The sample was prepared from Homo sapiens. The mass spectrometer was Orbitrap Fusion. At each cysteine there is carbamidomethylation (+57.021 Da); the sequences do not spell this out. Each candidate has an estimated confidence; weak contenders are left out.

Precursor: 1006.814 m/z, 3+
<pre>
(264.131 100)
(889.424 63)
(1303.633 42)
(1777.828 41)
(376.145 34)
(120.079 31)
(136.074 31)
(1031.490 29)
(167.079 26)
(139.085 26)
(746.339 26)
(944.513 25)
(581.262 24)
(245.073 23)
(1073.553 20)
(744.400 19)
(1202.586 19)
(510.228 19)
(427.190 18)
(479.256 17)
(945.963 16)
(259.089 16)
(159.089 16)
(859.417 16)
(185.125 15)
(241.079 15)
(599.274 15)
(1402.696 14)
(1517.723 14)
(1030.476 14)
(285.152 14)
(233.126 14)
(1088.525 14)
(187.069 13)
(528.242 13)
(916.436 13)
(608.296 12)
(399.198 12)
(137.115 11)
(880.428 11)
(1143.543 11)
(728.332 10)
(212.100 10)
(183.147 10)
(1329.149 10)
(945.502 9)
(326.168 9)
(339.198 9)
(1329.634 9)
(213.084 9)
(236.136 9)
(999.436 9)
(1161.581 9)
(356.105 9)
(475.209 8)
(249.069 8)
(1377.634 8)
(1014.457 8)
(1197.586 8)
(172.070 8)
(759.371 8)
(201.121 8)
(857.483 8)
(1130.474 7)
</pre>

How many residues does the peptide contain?
Residues: 25.

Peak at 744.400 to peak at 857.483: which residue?
A difference of 113.083 is observed; it matches leucine or isoleucine (L/I), residue mass 113.084.

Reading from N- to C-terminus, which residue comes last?
Arginine, written R.

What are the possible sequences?
1. S[+79.9663]PPYTAFLGNLPYDVTEESIK[+8.0142]EFFR[+10.0083] (almost certain, 99%)

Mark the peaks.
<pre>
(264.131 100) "b3-H3PO4"
(889.424 63) "y14++"
(1303.633 42) "y10"
(1777.828 41) "y14"
(376.145 34) "int PYD"
(120.079 31) "immonium F"
(136.074 31) "immonium Y"
(1031.490 29) "y17++"
(167.079 26) "b2-H3PO4"
(139.085 26) "none"
(746.339 26) "b7-H3PO4"
(944.513 25) "y7"
(581.262 24) "none"
(245.073 23) "none"
(1073.553 20) "y8"
(744.400 19) "y5"
(1202.586 19) "y9"
(510.228 19) "none"
(427.190 18) "b4-H3PO4"
(479.256 17) "y3"
(945.963 16) "y15++"
(259.089 16) "int EE"
(159.089 16) "none"
(859.417 16) "b8-H3PO4"
(185.125 15) "y1"
(241.079 15) "int EE-H2O"
(599.274 15) "b6-H3PO4"
(1402.696 14) "y11"
(1517.723 14) "y12"
(1030.476 14) "b10-H3PO4"
(285.152 14) "int LGN"
(233.126 14) "none"
(1088.525 14) "none"
(187.069 13) "none"
(528.242 13) "b5-H3PO4"
(916.436 13) "b9-H3PO4"
(608.296 12) "y4"
(399.198 12) "none"
(137.115 11) "none"
(880.428 11) "y14-H2O++"
(1143.543 11) "b11-H3PO4"
(728.332 10) "none"
(212.100 10) "none"
(183.147 10) "none"
(1329.149 10) "y22++"
(945.502 9) "y7 M+1"
(326.168 9) "none"
(339.198 9) "none"
(1329.634 9) "y22++ M+1"
(213.084 9) "none"
(236.136 9) "none"
(999.436 9) "none"
(1161.581 9) "y19++"
(356.105 9) "none"
(475.209 8) "int PYDV"
(249.069 8) "none"
(1377.634 8) "y23++"
(1014.457 8) "none"
(1197.586 8) "none"
(172.070 8) "int GN"
(759.371 8) "y12++"
(201.121 8) "int VT"
(857.483 8) "y6"
(1130.474 7) "none"
</pre>

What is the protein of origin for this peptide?
Eukaryotic translation initiation factor 4B (EIF4B, P23588), residues 93 to 117.

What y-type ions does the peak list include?
y1, y3, y4, y5, y6, y7, y8, y9, y10, y11, y12, y14, y15, y17, y19, y22 and y23.

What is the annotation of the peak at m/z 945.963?
For m/z 945.963, the assignment is y15++: the last 15 residues (LPYDVTEESIKEFFR), charge 2+.